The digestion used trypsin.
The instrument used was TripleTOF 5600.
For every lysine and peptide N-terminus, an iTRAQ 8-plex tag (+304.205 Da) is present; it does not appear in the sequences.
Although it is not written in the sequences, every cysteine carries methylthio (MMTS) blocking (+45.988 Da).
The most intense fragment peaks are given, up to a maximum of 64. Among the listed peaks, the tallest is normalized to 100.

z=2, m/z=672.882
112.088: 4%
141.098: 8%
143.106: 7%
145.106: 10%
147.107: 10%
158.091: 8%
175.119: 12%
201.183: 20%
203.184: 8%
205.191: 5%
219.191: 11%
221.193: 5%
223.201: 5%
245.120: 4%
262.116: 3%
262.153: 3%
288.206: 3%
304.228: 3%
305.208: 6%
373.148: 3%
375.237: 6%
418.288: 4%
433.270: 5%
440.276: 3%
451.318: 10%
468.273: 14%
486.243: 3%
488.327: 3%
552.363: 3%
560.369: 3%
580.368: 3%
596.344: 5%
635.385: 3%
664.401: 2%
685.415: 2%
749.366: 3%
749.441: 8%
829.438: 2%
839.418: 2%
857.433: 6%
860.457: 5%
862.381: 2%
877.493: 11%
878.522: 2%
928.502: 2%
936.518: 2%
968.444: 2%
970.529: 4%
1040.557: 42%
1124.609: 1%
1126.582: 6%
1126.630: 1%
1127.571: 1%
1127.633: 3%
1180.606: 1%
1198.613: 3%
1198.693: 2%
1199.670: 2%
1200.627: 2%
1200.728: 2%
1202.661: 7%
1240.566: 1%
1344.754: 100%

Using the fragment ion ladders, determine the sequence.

The precursor at m/z 672.882, charge 2+, has a neutral mass of 1343.749 Da.

y ladder, read from the C-terminal end, beginning with water plus a proton (19.018):
y1 175.119: +156.101 = R
y2 262.153: +87.034 = S
y3 375.237: +113.084 = L/I
y4 488.327: +113.090 = L/I
y5 635.385: +147.058 = F
y 749.441: +114.056 = tentatively N, or G + G
y 877.493: +128.052 = Q
The gap from the last y ion to the whole peptide (MH+) is 467.26, which corresponds to Y with the terminal +304.21

b ions read from the N-terminal end; the starting point is a proton (1.007):
b1 468.273: +467.266 = Y with the terminal +304.21
b2 596.344: +128.071 = Q
b 970.529: +374.185 = residues not identified by this step
What remains between the final b ion and the whole peptide (MH+, less water)? 356.22 = residues not identified by this step

The steps fix YQ<gap 114.056>FLLSR, where a mass stands for residues that they leave open. Any L could be I.

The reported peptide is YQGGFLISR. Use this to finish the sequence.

GG weighs 114.043, for the gap of 114.056.
The whole peptide comes to 1343.750 Da, against 1343.749 measured.

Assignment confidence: 99%
Fragment annotation: 112.09 (imm R-NH3), 158.09 (y1-NH3), 175.12 (y1), 245.12 (y2-NH3), 262.15 (y2), 375.24 (y3), 440.28 (a1), 468.27 (b1), 488.33 (y4), 596.34 (b2), 635.39 (y5), 749.44 (y7), 857.43 (b5), 860.46 (y8-NH3), 877.49 (y8), 970.53 (b6)